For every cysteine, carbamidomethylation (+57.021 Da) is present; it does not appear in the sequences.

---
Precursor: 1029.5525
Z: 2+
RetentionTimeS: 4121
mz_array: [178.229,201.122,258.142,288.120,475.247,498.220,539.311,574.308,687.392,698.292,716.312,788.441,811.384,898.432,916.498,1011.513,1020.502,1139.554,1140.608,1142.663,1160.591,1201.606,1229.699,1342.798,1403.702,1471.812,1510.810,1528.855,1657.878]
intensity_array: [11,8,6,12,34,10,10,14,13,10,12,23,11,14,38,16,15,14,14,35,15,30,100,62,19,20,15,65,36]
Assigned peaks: 475.247 (y4) | 574.308 (y5) | 687.392 (y6) | 788.441 (y7) | 916.498 (y8) | 1142.663 (y10) | 1229.699 (y11) | 1342.798 (y12) | 1471.812 (y13) | 1528.855 (y14) | 1657.878 (y15) | 288.120 (b3) | 716.312 (b7) | 258.142 (y2-NH3) | 1510.810 (y14-H2O) | 698.292 (b7-H2O) | 811.384 (b8-H2O) | 1011.513 (b10-H2O) | 201.122 (int(SL))
Possible identities:
* AESLEGELSILQTLVAEQK (99%)
Elemental formula: C89H152N22O33; Species: Drosophila melanogaster; Order not fixed by the main ion series: A1-S3, A16-K19

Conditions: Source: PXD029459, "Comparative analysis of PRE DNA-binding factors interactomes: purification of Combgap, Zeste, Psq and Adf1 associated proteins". Source organism: Drosophila melanogaster. Sample conditions: strain: S2 cells; material: nuclear extract; extract: immunoprecipitation eluate. Digestion was done with trypsin. The instrument in this experiment was Orbitrap Fusion Lumos.